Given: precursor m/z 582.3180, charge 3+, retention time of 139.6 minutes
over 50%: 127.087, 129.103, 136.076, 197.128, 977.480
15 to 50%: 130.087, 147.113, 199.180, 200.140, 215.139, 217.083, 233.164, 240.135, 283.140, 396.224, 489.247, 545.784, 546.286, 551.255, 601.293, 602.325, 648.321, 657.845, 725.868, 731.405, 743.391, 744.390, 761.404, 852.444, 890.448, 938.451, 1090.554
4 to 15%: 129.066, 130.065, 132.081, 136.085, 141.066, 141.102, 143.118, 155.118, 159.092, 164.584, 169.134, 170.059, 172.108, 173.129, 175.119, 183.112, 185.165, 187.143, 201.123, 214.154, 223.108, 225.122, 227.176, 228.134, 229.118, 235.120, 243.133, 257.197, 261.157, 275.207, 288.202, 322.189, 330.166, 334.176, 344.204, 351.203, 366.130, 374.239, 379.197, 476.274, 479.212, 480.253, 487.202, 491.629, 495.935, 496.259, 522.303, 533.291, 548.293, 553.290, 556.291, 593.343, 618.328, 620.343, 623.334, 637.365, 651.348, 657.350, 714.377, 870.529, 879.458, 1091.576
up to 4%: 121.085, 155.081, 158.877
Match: (carb)-EIKQLLSELDEEKK
ID confidence: 0.70
Lower-ranked matches: EIK(carb)QLLSELDEEKK [0.25]
From protein: SH3 domain-containing kinase-binding protein 1 (SH3KBP1, Q96B97) | Position in protein: 633-646 | Organism: Homo sapiens
Identified fragments (top candidate): 129.103: y1-H2O | 130.087: y1-NH3 | 147.113: y1 | 257.197: y2-H2O | 275.207: y2 | 330.166: int(LSE) | 396.224: b3-H2O | 487.202: int(ELDE) | 489.247: y8++ | 533.291: y4 | 545.784: y9++ | 546.286: y9++ M+1 | 602.325: y10++ | 637.365: b5-H2O | 648.321: y5 | 657.350: y11-H2O++ | 657.845: y11-NH3++ | 743.391: y6-H2O | 744.390: y6-NH3 | 761.404: y6 | 890.448: y7 | 977.480: y8 | 1090.554: y9

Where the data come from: Taxonomy: Homo sapiens. Sample details: strain: LoVo. Digestion was done with trypsin. The spectra were recorded with HCD fragmentation.